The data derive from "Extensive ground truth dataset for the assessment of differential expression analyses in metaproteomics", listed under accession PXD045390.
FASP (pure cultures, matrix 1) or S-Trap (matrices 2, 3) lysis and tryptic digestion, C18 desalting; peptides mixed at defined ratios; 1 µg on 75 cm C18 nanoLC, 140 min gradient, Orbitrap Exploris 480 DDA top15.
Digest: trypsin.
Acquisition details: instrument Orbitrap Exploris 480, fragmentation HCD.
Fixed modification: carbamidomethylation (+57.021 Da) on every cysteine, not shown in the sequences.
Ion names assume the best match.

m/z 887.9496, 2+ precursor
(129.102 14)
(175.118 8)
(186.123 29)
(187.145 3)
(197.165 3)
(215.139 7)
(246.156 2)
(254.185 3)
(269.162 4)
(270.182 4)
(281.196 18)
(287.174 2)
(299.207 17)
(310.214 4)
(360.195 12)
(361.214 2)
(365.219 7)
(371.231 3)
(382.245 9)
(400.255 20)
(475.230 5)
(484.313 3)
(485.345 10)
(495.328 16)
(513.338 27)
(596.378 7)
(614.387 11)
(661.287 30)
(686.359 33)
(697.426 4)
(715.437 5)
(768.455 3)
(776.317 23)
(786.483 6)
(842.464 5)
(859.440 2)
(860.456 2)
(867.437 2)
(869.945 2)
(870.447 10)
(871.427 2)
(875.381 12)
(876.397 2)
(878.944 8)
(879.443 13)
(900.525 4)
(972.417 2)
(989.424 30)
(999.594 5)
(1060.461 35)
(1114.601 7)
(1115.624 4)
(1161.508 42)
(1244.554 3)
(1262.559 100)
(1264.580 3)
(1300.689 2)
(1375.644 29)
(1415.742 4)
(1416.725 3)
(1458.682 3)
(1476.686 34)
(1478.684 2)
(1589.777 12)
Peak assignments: {"175.118": "y1", "246.156": "y2", "360.195": "y3", "475.230": "y4", "661.287": "y6", "776.317": "y7", "875.381": "y8", "989.424": "y9", "1060.461": "y10", "1161.508": "y11", "1262.559": "y12", "1375.644": "y13", "1476.686": "y14", "1589.777": "y15", "859.440": "y16++", "186.123": "b2", "299.207": "b3", "400.255": "b4", "513.338": "b5", "614.387": "b6", "715.437": "b7", "786.483": "b8", "900.525": "b9", "999.594": "b10", "1114.601": "b11", "1300.689": "b13", "972.417": "y9-NH3", "1244.554": "y12-H2O", "1458.682": "y14-H2O", "281.196": "b3-H2O", "382.245": "b4-H2O", "495.328": "b5-H2O", "596.378": "b6-H2O", "697.426": "b7-H2O", "768.455": "b8-H2O", "485.345": "a5", "878.944": "precursor-H2O++", "879.443": "precursor-NH3++", "187.145": "LT-CO internal", "215.139": "LT internal"}
Assignment: GKLTITTANVDGEDNAR (near certain, 99%)
Chemical formula: C72H123N23O29 | Calculated monoisotopic mass: 1773.8857 Da | Error: -0.6 ppm | Intensity explained: 83% | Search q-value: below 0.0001 | Precursor neutral mass: 1773.885 Da | Order taken from the database: G12-E13